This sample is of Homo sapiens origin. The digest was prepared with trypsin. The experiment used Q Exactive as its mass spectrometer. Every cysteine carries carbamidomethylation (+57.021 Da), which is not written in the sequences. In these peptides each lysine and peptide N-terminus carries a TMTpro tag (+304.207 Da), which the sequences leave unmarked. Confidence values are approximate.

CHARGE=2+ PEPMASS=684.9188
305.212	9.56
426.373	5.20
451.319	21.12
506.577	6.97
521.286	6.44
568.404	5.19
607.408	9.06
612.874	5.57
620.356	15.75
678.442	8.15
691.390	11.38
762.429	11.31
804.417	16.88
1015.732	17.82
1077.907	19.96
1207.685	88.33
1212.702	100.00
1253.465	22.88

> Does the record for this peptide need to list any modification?
The answer is no.

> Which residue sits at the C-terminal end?
K = lysine.

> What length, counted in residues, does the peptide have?
8 residues.

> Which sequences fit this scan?
* SEVAAGVK (99%)

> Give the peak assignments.
y1 (451.319), b3 (620.356), b4 (691.390), b5 (762.429), whole tag (305.212), y3 (607.408), y4 (678.442), b2 (521.286)

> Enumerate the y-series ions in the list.
y1, y3 and y4.

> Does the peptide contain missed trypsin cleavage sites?
The peptide contains none.